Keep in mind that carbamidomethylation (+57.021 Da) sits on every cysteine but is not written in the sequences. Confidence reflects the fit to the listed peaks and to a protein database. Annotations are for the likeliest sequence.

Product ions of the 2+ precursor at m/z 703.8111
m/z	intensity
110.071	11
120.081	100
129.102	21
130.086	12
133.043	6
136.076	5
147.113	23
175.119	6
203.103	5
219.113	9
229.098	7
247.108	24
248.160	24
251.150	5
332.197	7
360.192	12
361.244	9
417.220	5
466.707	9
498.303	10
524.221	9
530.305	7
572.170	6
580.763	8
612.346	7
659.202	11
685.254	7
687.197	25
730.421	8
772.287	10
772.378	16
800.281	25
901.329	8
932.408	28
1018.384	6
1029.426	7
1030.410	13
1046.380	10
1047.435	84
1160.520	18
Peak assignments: y1 +K 147.113 | y2 +T 248.160 | y3 +I 361.244 | y4 +H 498.303 | y5 +N 612.346 | y6 +C 772.378 | y7 +C 932.408 | y7^2 466.707 | y8 +D 1047.435 | y8^2 524.221 | y9 +I 1160.520 | y9^2 580.763 | b2 +[Formyl]-AF 247.108 | b3 +I 360.192 | b8 1046.380 | y1-H2O 129.102 | y1-NH3 130.086 | y8-H2O 1029.426 | y8-NH3 1030.410 | b2-H2O 229.098 | a2 219.113 | a3 332.197 | a8 1018.384 | internal HI 251.150 | internal CCNH 572.170 | H immonium 110.071 | F immonium 120.081 | C(cam) immonium 133.043
ID: [Formyl]-AFIDCCNHITK, 0.85
Formula: C59H91N17O19S2
Calculated monoisotopic mass: 1405.6119 Da
Source protein: Complement C3 (C3, P01027)
Position in protein: 723-733
Species: Mus musculus
Neutral mass: 1405.608 Da
Order taken from the database: A1-F2

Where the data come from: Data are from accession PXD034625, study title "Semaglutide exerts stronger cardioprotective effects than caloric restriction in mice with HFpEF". The sample was sourced from Mus musculus. Sample details: material: blood plasma. The peptides result from digestion with trypsin. MS/MS fragmentation: HCD.